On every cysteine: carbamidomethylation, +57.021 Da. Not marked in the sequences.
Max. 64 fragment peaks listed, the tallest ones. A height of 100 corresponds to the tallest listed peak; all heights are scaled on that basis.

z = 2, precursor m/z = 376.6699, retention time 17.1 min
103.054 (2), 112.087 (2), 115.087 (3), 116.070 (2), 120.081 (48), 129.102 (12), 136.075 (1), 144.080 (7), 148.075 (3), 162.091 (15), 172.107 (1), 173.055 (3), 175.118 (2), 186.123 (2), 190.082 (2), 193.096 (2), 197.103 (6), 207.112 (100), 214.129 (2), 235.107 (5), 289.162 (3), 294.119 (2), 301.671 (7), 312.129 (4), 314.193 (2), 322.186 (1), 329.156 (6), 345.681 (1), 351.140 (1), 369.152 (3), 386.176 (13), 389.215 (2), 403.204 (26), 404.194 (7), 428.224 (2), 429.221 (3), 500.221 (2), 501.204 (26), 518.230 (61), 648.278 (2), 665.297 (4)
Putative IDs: {"SFDGRGN": 0.98}
PTMs: none
Theoretical neutral mass: 751.3249 Da
Share of listed intensity explained: 76%
Bonds covered: 4 of 6
Protein match: Large ribosomal subunit protein uL5 (rplE, P12877)
Residues: 121-127
Protein's organism: Bacillus subtilis
Observed mass: 751.325 Da
Order not shown by the fragments: G4-R5, G6-N7
Labelled peaks: a(2) 207.112, y(5) 518.230, imm F 120.081, y(4) 403.204, y(5)-NH3 501.204, y(4)-NH3 386.176, y(3)-NH3 329.156, b(2) 235.107, y(6) 665.297, y(2)-NH3 173.055, imm R-NH3 112.087, internal-GR 214.129, y(5)-H2O 500.221, y(2) 190.082, y(6)-NH3 648.278

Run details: The sample was taken from Bacillus subtilis subsp. subtilis str. 168. The sample: strain: 168 trp+; material: cells (intracellular proteins); extract: Lys-C digest; method: Q Exactive, HCD. For these spectra the fragmentation method was HCD.